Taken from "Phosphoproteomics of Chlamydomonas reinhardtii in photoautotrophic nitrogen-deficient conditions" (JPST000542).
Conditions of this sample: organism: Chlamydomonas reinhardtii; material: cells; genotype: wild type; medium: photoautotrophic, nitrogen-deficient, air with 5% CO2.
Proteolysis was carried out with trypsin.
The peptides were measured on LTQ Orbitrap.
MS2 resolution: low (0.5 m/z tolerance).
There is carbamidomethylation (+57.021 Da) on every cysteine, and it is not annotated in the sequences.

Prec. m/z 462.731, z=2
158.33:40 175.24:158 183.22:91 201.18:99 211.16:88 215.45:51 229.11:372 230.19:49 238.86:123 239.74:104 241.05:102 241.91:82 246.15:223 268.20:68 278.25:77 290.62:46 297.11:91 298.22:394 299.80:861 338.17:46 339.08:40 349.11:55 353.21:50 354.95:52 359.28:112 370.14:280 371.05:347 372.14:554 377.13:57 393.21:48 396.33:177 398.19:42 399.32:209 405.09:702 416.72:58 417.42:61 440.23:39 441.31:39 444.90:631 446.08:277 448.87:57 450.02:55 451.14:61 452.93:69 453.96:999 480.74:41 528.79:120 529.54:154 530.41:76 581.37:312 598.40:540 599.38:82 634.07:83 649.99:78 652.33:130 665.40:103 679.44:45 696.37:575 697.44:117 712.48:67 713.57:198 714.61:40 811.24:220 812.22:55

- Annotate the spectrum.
  m/z 175.24: y1 +R
m/z 246.15: y2 +A
m/z 359.28: y3 +L
m/z 529.54: y5 +LG
m/z 696.37: y6 +S[Phospho]
m/z 811.24: y7 +D
m/z 229.11: b2 +ID
m/z 396.33: b3 +S[Phospho]
m/z 399.32: y4-NH3
m/z 598.40: y6-H3PO4
m/z 299.80: y6-H3PO4²⁺
m/z 713.57: y7-H3PO4
m/z 211.16: b2-H2O
m/z 298.22: b3-H3PO4
m/z 581.37: b6-H3PO4
m/z 652.33: b7-H3PO4
m/z 201.18: a2
m/z 453.96: p-H2O²⁺
m/z 599.38: y6-H3PO4 M+1
m/z 697.44: y6 M+1
m/z 714.61: y7-H3PO4 M+1
m/z 812.22: y7 M+1

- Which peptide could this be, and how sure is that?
  IDS[Phospho]LGLAR
ID confidence: firm
Also possible: -

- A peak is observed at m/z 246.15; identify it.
  At m/z 246.15 the ion is y2, which denotes the last 2 residues (AR), charge 1+.

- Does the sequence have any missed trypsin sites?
  None.